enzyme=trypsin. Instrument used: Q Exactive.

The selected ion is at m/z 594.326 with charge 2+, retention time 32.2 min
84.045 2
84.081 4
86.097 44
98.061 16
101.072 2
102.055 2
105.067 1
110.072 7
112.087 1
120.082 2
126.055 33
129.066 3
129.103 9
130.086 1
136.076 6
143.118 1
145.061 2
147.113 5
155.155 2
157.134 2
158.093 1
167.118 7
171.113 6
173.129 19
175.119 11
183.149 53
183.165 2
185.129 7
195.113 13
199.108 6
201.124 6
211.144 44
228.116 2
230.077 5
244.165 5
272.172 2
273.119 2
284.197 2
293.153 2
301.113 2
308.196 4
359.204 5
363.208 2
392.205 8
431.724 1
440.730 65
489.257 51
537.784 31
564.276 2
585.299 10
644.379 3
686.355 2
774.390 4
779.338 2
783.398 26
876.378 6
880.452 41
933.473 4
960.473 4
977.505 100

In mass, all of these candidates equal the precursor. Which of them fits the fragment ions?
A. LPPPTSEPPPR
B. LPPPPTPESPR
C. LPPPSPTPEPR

(B)

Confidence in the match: confident, 99%
Fragment matches: imm. E-H2O (84.045), imm. L/I (86.097), imm. E (102.055), imm. R-NH3 (112.087), y1-NH3 (158.093), PP-CO internal (167.118), PT-CO internal (171.113), y1 (175.119), a2 (183.149), PP internal (195.113), PT internal (199.108), b2 (211.144), y2 (272.172), y5++ (293.153), b3 (308.196), y3 (359.204), y7++ (392.205), y8-H2O++ (431.724), y8++ (440.730), y9++ (489.257), y10++ (537.784), y5 (585.299), y7 (783.398), y8 (880.452), y9-NH3 (960.473), y9 (977.505)